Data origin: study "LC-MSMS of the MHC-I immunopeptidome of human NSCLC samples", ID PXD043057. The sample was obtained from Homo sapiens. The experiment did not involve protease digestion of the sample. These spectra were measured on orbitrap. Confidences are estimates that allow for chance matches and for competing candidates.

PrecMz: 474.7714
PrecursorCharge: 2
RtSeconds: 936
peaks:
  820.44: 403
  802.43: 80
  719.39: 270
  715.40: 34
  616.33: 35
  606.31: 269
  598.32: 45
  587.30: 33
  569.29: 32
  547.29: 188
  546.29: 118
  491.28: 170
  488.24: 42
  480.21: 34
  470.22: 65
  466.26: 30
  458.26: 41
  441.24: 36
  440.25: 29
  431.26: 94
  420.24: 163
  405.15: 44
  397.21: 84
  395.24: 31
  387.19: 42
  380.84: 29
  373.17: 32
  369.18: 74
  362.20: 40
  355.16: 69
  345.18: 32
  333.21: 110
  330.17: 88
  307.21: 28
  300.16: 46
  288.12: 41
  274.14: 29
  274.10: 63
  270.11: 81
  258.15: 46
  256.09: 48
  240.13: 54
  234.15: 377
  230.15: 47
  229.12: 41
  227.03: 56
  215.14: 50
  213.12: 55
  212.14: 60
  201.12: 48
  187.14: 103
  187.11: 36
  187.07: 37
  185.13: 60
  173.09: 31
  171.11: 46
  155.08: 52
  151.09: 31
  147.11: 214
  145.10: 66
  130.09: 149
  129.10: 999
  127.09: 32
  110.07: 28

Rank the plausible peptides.
KTIDASVSK 99%

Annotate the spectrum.
y1	147.11
y2	234.15
y3	333.21
y4	420.24
y5	491.28
y6	606.31
y7	719.39
y8	820.44
b2	230.15
b4	458.26
b6	616.33
b7	715.40
b8	802.43
y1-H2O	129.10
y1-NH3	130.09
b2-H2O	212.14
b2-NH3	213.12
b4-H2O	440.25
b4-NH3	441.24
b6-H2O	598.32
b6-NH3 2+	300.16
parent-NH3 2+	466.26
int(DA)	187.07
int(SV)	187.11
int(TI-CO)	187.14
int(ID-CO)	201.12
int(TI)	215.14
int(ID)	229.12
int(ASV-H2O)	240.13
int(DAS-H2O)	256.09
int(ASV)	258.15
int(DAS)	274.10
int(SVS)	274.14
int(TID)	330.17
int(ASVS)	345.18
int(DASV)	373.17
int(IDAS)	387.19

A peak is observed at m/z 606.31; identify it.
At m/z 606.31 the ion is y6, which denotes the last 6 residues (DASVSK), charge 1+.